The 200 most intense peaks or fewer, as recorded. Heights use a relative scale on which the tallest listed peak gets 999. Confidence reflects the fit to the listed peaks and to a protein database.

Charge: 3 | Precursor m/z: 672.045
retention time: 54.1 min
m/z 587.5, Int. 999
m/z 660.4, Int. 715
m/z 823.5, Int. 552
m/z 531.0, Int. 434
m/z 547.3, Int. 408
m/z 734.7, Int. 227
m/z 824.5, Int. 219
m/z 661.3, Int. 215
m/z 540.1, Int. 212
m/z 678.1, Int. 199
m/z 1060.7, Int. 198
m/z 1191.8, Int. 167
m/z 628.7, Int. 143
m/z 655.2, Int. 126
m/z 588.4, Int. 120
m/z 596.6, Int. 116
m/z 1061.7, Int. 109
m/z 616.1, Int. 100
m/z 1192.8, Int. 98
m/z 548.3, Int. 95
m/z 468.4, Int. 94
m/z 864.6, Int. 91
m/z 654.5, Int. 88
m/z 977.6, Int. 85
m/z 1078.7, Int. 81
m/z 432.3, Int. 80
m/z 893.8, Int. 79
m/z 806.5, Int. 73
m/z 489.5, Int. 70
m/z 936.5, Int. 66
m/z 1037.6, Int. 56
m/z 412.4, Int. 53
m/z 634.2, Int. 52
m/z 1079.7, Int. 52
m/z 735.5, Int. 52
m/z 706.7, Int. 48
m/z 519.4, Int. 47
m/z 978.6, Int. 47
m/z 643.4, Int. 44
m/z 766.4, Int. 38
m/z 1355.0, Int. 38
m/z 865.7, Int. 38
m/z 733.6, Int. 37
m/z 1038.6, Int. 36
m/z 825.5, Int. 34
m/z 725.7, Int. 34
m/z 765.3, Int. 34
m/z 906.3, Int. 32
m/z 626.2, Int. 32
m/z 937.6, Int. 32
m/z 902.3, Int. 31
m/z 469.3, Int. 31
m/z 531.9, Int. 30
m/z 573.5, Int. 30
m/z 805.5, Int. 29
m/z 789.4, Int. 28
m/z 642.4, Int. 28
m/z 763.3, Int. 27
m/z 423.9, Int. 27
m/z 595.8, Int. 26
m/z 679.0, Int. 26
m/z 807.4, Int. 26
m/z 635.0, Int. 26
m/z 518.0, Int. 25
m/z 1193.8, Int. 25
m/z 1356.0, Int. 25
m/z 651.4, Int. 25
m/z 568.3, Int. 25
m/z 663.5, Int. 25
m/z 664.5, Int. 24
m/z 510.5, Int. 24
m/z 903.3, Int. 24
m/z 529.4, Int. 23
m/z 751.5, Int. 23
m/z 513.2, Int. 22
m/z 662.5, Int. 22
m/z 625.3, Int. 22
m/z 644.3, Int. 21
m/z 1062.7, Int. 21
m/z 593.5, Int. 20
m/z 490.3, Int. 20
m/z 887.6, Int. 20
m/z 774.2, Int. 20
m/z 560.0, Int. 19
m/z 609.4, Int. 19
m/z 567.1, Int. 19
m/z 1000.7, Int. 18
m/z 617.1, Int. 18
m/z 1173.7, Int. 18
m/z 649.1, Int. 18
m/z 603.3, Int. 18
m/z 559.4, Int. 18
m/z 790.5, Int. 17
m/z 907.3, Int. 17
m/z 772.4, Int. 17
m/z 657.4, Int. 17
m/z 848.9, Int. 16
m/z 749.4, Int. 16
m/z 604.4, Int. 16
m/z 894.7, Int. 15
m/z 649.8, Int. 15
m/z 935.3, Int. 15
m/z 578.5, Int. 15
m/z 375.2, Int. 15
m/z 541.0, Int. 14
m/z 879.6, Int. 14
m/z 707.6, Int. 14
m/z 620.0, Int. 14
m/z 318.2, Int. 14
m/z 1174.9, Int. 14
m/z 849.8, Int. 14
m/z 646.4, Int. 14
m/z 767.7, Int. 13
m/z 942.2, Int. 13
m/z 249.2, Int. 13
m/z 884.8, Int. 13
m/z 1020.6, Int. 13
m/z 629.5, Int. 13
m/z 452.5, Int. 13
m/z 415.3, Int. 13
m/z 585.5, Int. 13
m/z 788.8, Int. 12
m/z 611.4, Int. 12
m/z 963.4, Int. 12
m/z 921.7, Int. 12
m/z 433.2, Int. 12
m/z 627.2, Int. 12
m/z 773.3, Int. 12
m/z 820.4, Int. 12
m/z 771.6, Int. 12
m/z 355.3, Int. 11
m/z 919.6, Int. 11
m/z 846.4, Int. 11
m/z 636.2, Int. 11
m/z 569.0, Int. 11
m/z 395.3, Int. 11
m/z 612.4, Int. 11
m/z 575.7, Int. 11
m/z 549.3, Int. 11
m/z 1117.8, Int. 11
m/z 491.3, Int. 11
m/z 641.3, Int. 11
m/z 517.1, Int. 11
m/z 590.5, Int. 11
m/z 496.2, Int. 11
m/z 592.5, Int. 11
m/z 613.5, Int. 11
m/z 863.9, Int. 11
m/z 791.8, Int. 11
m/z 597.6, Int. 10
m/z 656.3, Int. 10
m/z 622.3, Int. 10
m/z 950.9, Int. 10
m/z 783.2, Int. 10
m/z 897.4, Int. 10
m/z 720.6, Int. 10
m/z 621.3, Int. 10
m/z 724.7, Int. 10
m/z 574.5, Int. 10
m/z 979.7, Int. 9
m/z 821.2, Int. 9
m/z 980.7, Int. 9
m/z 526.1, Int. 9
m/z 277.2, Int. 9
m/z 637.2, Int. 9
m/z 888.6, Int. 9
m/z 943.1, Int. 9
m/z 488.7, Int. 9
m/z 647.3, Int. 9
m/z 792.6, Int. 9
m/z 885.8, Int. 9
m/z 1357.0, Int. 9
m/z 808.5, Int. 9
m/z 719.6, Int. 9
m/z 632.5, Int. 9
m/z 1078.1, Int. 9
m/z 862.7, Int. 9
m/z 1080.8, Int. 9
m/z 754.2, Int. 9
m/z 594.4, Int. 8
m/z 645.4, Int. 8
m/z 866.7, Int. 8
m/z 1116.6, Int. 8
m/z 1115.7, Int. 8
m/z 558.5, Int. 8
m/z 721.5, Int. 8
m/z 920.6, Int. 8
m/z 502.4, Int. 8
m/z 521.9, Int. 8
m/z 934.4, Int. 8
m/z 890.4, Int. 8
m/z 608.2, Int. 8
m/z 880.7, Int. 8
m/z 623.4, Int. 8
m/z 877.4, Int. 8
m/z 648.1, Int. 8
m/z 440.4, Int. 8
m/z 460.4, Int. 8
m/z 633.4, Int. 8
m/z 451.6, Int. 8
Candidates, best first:
* LPSGLPVSLLTLYLD[+57.0215]NNK 0.45
* LPSGLPVSLLTLYLDNNK[+57.0215] 0.10
Measured neutral mass: 2013.113 Da
Peak identities under the best match: 468.4 b5; 469.3 b5 iso1; 489.5 b10^2; 529.4 y4-H2O; 531.0 b11-H2O^2; 540.1 b11^2; 547.3 y4; 548.3 y4 iso1; 587.5 b12-H2O^2; 596.6 b12^2; 642.4 y5-H2O; 643.4 y5-NH3; 644.3 y5-NH3 iso1; 660.4 y5; 661.3 y5 iso1; 678.1 b13^2; 734.7 b14^2; 751.5 b8; 805.5 y6-H2O; 806.5 y6-NH3; 807.4 y6-NH3 iso1; 823.5 y6; 824.5 y6 iso1; 864.6 b9; 865.7 b9 iso1; 936.5 y7; 937.6 y7 iso1; 977.6 b10; 978.6 b10 iso1; 1037.6 y8; 1038.6 y8 iso1; 1060.7 b11-H2O; 1061.7 b11-H2O iso1; 1078.7 b11; 1079.7 b11 iso1; 1191.8 b12; 1192.8 b12 iso1; 1355.0 b13; 1356.0 b13 iso1

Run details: Species sampled: Homo sapiens. The sample: material: nucleus pulposus tissue; extract: total protein (RIPA and 2% SDS), SDS-PAGE pre-fractionated. Peptides were generated by digestion with trypsin. Fragmentation: CID; instrument: LTQ Orbitrap Velos. Fragment m/z values are accurate only to about 0.5.